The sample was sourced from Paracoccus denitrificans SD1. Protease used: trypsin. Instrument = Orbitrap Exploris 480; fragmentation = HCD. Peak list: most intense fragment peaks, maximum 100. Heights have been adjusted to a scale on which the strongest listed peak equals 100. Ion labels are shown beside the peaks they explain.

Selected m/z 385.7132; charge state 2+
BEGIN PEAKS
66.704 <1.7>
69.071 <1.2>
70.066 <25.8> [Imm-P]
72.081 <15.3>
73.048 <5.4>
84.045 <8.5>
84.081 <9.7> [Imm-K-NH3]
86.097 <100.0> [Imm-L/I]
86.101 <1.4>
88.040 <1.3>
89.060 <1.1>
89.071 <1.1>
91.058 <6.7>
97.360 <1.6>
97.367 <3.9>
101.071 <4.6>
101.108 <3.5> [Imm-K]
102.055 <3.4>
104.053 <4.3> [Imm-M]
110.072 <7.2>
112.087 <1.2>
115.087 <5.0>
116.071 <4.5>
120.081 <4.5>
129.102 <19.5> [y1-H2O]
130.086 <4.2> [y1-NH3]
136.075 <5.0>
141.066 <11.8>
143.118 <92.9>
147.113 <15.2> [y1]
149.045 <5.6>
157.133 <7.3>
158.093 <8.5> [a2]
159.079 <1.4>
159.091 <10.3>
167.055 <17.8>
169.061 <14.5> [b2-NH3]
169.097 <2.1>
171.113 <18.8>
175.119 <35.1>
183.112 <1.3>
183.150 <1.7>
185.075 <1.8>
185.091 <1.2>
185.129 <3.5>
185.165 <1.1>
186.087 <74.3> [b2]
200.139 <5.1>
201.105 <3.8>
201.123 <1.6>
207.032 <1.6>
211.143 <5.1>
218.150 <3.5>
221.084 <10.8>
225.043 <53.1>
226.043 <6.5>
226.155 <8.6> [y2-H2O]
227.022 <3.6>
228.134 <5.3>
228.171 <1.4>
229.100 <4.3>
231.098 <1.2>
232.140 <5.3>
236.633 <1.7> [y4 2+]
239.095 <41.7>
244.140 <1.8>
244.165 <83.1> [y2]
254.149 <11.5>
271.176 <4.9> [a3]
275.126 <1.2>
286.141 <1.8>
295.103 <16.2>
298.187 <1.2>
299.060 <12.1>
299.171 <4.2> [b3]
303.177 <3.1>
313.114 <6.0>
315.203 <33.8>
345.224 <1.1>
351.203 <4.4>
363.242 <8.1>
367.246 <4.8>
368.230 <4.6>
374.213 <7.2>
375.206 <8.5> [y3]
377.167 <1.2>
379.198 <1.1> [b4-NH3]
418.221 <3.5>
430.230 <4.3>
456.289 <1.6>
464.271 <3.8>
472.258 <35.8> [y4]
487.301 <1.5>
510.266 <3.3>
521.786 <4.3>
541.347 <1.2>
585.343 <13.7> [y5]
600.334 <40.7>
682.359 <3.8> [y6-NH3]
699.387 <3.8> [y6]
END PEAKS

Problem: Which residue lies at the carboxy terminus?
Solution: Lysine, written K.

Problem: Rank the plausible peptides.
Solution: ANLPMPK (confidence 0.99)
Likely co-fragmented peptide: GLGLDPAK [z=2] - b2 171.11, y2 218.15, b3 228.13, y3 315.20, y4 430.23, y6 600.33